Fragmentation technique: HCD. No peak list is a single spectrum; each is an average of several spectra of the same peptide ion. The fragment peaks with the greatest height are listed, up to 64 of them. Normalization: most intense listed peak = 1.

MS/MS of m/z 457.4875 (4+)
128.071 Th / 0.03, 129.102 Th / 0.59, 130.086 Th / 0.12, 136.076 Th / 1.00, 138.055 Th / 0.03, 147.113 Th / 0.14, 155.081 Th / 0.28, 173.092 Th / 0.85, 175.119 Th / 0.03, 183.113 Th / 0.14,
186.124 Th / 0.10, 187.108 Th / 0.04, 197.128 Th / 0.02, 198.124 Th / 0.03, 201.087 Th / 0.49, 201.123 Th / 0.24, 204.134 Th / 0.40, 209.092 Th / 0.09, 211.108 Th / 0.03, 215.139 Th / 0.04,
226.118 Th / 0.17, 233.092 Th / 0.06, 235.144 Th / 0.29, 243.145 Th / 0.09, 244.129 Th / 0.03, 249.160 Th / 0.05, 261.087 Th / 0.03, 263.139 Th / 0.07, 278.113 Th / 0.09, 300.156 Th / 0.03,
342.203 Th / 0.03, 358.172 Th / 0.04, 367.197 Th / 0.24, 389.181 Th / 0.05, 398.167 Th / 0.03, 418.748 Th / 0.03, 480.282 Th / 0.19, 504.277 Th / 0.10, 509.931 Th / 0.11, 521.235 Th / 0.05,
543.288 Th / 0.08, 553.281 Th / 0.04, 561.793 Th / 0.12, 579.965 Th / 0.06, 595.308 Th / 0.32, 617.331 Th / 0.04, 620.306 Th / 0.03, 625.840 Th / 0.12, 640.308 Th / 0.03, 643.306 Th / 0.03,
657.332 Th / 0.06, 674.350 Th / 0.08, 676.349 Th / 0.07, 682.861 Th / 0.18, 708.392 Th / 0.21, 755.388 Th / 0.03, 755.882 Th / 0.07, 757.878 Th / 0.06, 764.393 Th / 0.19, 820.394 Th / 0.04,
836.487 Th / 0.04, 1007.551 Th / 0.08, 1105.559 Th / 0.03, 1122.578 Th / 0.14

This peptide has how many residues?
16 residues in total.

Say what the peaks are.
147.11 y1, 204.13 y2, 367.20 y3, 480.28 y4, 595.31 y5, 708.39 y6, 836.49 y7, 418.75 y7²⁺, 1007.55 y9, 504.28 y9²⁺, 1122.58 y10, 561.79 y10²⁺, 625.84 y11²⁺, 682.86 y12²⁺, 764.39 y13²⁺, 509.93 y13³⁺, 201.09 b2, 300.16 b3, 129.10 y1-H2O, 130.09 y1-NH3, 186.12 y2-H2O, 187.11 y2-NH3, 1105.56 y10-NH3, 553.28 y10-NH3²⁺, 617.33 y11-NH3²⁺, 755.39 y13-H2O²⁺, 755.88 y13-NH3²⁺, 173.09 a2, 235.14 VY-CO internal, 243.15 NK internal, 244.13 KD internal, 263.14 VY internal, 278.11 YN internal, 342.20 LDL internal, 358.17 NKD internal, 521.24 YNKD internal, 136.08 imm Y

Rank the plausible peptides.
AEVYNKDGNKLDLYGK (99%)

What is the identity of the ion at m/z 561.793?
The signal at m/z 561.793 corresponds to y10²⁺, namely the last 10 residues (DGNKLDLYGK), charge 2+.

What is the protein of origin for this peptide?
Protein YddL (yddL, P77519), residues 22 to 37 (not unique: other genes encoding it, 3).